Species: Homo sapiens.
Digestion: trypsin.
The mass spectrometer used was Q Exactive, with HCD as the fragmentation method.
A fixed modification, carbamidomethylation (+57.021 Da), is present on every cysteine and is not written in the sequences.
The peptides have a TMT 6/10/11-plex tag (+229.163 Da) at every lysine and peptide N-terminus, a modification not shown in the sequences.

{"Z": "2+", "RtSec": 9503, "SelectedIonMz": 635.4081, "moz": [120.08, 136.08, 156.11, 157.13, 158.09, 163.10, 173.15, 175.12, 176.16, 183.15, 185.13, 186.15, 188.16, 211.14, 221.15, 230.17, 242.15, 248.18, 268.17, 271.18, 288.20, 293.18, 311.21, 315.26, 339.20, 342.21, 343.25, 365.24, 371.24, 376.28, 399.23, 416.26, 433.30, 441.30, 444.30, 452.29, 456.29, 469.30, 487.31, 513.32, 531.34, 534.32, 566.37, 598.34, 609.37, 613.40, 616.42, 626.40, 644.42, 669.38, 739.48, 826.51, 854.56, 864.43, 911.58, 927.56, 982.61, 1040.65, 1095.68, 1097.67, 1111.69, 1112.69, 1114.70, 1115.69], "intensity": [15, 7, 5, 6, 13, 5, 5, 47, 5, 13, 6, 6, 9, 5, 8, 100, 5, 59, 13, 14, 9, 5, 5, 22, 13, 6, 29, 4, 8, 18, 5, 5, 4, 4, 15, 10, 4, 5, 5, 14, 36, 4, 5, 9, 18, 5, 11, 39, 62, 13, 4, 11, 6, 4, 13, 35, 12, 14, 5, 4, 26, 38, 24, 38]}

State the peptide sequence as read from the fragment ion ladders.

The neutral mass calculated from the precursor m/z 635.4081 and charge 2+ is 1268.802 Da.

y ladder as read from the C-terminus, with water plus a proton (19.018) as the base:
y1 175.12: +156.10 = R
y2 288.20: +113.08 = L/I
y? 416.26: +128.06 = a gap that could be Q, or A + G
y? 626.40: +210.14 = a gap that could be L/I + P
y? 739.48: +113.08 = L/I
y? 826.51: +87.03 = S
y? 927.56: +101.05 = T
Between the last y ion and the whole peptide (MH+): 342.25 = L/I with the terminal +229.16

Reading the b ions from the N-terminus, with a proton (1.007) as the start:
b1 343.25: +342.24 = L/I with the terminal +229.16
b2 444.30: +101.05 = T
b3 531.34: +87.04 = S
b4 644.42: +113.08 = L/I
b6 854.56: +210.14 = a gap that could be L/I + P
b7 911.58: +57.02 = G
b8 982.61: +71.03 = A
The gap from the last b ion to the whole peptide (MH+, less water) is 269.19, which corresponds to a gap that could be L/I + R

These singly charged ions give only part of the sequence: LTSL[210.14 Da]GALR. Each L may be isoleucine.

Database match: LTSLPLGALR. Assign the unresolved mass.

210.14: PL, 210.137 by calculation
Its calculated mass is 1268.802 Da, and the precursor gives 1268.802.

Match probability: 99%
Ions assigned: y1 175.12 | y2 288.20 | y4 416.26 | y6 626.40 | y7 739.48 | y8 826.51 | y9 927.56 | b1 343.25 | b2 444.30 | b3 531.34 | b4 644.42 | b6 854.56 | b7 911.58 | b8 982.61 | y1-NH3 158.09 | y2-NH3 271.18 | y3-NH3 342.21 | y4-NH3 399.23 | y6-NH3 609.37 | b3-H2O 513.32 | a1 315.26 | a4 616.42 | int(AL-CO) 157.13 | int(LP-CO) 183.15 | int(AL) 185.13 | int(LP) 211.14 | int(LGA) 242.15 | int(PLG) 268.17 | int(PLGA) 339.20 | int(PLGAL) 452.29 | whole tag 230.17